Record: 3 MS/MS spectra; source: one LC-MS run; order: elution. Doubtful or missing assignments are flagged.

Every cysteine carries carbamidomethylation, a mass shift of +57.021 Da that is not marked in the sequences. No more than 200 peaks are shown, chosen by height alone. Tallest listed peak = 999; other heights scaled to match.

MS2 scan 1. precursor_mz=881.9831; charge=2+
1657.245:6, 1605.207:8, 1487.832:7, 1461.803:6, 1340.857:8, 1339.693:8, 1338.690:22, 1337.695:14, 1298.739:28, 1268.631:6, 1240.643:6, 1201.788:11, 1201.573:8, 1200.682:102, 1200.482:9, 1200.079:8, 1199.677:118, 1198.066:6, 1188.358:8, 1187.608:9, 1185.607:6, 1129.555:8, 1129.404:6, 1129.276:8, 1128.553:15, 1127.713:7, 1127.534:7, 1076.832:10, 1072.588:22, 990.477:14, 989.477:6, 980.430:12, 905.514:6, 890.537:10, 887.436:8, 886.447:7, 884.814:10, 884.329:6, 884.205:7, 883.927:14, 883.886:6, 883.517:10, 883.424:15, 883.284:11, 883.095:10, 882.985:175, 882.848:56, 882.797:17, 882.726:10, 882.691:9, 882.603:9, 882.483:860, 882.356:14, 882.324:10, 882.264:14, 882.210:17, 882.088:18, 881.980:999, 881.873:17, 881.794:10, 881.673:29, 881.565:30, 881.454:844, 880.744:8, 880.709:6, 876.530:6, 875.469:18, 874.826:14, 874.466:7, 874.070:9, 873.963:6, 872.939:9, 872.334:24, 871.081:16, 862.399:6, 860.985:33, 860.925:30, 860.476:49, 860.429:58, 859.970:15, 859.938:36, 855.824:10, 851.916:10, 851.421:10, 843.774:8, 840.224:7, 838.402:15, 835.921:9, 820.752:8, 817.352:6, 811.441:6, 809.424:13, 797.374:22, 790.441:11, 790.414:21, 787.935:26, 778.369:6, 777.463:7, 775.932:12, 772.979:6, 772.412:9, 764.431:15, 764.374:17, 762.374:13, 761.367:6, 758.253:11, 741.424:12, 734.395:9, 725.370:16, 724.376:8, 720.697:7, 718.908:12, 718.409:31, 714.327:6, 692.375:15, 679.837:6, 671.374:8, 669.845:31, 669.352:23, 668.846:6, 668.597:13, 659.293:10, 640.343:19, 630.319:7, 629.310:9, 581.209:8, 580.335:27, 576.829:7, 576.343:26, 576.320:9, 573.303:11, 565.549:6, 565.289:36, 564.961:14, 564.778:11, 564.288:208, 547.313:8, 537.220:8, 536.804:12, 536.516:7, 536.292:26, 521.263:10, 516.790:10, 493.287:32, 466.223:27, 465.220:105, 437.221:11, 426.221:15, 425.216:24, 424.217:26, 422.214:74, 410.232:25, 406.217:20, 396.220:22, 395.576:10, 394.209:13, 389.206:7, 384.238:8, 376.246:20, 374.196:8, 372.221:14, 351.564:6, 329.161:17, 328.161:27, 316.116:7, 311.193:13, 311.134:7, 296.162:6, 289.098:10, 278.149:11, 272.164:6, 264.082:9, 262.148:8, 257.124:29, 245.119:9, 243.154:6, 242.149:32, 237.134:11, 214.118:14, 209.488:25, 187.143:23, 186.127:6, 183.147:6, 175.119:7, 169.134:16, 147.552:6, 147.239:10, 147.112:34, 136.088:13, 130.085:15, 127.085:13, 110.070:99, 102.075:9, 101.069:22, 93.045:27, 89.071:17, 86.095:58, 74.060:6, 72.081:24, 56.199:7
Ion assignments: 147.112 [y1] | 278.149 [y2] | 406.217 [y3] | 790.441 [y7] | 1199.677 [y11] | 1298.739 [y12] | 718.409 [y13^2+] | 257.124 [b2] | 328.161 [b3] | 465.220 [b4] | 564.288 [b5] | 1072.588 [b10] | 536.804 [b10^2+] | 130.085 [y1-17] | 493.287 [y9-18^2+] | 311.134 [b3-17] | 734.395 [b14-18^2+] | 437.221 [a4] | 536.292 [a5] | 881.980 [p^2+] | 422.214 [internal NAHV] | 72.081 [imm V] | 74.060 [imm T] | 86.095 [imm L/I] | 101.069 [imm Q] | 110.070 [imm H] | 466.223 [b4 iso1] | 565.289 [b5 iso1] | 718.908 [y13^2+ iso1] | 1200.682 [y11 iso1]
Peptide call: [+43.0058]-VNAHVPVNVVATIQMK (prob. 90%)

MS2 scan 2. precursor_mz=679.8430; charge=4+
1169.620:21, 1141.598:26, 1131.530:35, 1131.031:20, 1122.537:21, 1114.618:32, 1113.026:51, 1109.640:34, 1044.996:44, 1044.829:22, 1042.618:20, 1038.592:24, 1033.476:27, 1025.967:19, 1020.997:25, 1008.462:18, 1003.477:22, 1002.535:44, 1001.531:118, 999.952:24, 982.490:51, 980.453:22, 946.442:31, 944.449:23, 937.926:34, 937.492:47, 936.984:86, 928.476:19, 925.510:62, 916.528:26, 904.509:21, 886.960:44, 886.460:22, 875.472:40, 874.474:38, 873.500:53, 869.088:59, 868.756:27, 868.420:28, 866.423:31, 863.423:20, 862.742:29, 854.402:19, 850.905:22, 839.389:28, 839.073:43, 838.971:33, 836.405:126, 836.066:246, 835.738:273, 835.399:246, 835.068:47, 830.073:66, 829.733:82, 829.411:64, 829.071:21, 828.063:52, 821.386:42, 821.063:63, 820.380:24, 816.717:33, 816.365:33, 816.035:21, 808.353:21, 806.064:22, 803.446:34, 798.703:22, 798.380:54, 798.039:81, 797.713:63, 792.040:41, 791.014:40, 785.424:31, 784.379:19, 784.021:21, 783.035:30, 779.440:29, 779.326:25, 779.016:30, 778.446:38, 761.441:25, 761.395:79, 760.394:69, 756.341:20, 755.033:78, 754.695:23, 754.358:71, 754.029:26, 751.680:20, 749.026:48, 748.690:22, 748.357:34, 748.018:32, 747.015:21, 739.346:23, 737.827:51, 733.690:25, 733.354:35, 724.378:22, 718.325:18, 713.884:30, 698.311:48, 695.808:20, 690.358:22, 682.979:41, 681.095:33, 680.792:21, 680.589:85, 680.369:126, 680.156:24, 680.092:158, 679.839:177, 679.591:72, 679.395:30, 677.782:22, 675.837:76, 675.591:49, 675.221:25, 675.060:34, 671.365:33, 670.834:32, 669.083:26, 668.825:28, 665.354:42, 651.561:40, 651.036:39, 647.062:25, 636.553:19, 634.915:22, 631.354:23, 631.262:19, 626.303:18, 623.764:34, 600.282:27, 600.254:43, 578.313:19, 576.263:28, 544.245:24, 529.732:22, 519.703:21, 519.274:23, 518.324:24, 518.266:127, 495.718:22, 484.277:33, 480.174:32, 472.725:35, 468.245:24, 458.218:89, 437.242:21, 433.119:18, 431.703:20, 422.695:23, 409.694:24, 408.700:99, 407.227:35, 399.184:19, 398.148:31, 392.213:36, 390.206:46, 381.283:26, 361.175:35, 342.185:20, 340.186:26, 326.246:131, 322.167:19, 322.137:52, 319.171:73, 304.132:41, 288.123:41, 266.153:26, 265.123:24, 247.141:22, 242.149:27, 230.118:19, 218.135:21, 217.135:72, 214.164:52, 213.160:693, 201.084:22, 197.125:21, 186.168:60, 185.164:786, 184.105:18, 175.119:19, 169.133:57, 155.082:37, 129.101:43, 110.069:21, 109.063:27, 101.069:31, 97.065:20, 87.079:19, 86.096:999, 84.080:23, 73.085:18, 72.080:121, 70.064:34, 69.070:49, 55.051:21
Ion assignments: 175.119 [y1] | 319.171 [y3] | 390.206 [y4] | 518.266 [y5] | 631.354 [y6] | 760.394 [y7] | 437.242 [y8^2+] | 1001.531 [y9] | 1114.618 [y10] | 1122.537 [y20^2+] | 797.713 [y21^3+] | 835.399 [y22^3+] | 868.420 [y23^3+] | 213.160 [b2] | 326.246 [b3] | 1131.530 [b10] | 623.764 [b11^2+] | 737.827 [b13^2+] | 185.164 [a2] | 675.591 [p-17^4+] | 679.839 [p^4+] | 242.149 [internal IQ] | 484.277 [internal IQLE] | 70.064 [imm P] | 72.080 [imm V] | 84.080 [imm K-17] | 86.096 [imm L/I] | 101.069 [imm Q] | 110.069 [imm H] | 73.085 [imm V iso1] | 186.168 [a2 iso1] | 214.164 [b2 iso1] | 519.274 [y5 iso1] | 675.837 [p-17^4+ iso1] | 680.092 [p^4+ iso1] | 835.738 [y22^3+ iso1] | 836.066 [y22^3+ iso2] | 836.405 [y22^3+ iso3] | 868.756 [y23^3+ iso1] | 869.088 [y23^3+ iso2] | 1002.535 [y9 iso1]
Peptide call: IVLM[+15.9949]PVHTDADIDKIQLEIQAGSR plus a calcium ion in place of two protons (+37.947 Da), site not determined (prob. 75%) / IVLMPVH[+15.9949]TDADIDKIQLEIQAGSR and a calcium ion in place of two protons (+37.947 Da), position not fixed by the fragments (prob. 5%)

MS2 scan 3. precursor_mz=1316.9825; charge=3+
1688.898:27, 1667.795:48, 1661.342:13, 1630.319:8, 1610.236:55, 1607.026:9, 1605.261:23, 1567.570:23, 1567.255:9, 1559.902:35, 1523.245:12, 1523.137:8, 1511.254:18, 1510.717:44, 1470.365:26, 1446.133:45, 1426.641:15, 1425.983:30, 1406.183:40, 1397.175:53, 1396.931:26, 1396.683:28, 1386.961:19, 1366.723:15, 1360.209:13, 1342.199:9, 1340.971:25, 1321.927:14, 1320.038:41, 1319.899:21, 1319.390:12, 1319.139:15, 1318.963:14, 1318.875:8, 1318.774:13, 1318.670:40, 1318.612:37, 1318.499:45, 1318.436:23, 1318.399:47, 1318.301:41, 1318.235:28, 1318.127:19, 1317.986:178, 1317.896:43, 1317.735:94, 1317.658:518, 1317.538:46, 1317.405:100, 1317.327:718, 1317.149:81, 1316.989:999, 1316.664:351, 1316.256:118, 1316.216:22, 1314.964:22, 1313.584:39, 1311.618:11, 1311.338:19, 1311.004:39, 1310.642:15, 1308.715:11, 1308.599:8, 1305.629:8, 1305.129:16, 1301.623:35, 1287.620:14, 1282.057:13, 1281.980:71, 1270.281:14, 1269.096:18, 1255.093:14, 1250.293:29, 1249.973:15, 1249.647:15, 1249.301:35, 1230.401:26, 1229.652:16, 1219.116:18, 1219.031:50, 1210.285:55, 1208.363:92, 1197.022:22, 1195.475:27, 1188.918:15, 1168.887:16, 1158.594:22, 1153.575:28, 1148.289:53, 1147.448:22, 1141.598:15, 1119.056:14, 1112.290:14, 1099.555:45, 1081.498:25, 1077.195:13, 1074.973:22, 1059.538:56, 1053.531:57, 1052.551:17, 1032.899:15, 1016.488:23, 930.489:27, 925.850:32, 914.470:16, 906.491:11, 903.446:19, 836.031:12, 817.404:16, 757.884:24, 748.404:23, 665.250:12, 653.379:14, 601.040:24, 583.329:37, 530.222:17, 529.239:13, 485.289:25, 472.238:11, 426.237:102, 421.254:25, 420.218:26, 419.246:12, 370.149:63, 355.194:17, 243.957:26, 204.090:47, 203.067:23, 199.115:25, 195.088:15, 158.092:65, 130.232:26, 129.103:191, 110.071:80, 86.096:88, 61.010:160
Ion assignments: 817.404 [y7] | 930.489 [y8] | 1059.538 [y9] | 1158.594 [y10] | 1229.652 [y11] | 1366.723 [y12] | 903.446 [y15^2+] | 1153.575 [y20^2+] | 1305.129 [y23^2+] | 1523.245 [y27^2+] | 1661.342 [y29^2+] | 203.067 [b2] | 158.092 [y1-17] | 485.289 [y4-18] | 1141.598 [y10-17] | 1396.683 [y25-17^2+] | 426.237 [b4-18] | 748.404 [b14-17^2+] | 1219.116 [b22-17^2+] | 1311.004 [p-18^3+] | 1316.989 [p^3+] | 86.096 [imm L/I] | 110.071 [imm H] | 1305.629 [y23^2+ iso1] | 1311.338 [p-18^3+ iso1] | 1317.327 [p^3+ iso1] | 1317.658 [p^3+ iso2] | 1317.986 [p^3+ iso3] | 1397.175 [y25-17^2+ iso1]
Peptide call: SDLKPSLYVHTVATMGVNTEYFQ[+0.9840]HAVEIQGEVQTR (prob. 75%) / SDLKPSLYVHTVATMGVN[+0.9840]TEYFQHAVEIQGEVQTR (prob. 10%)

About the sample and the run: Digestion protease: trypsin. The technique used to fragment the peptides was CID.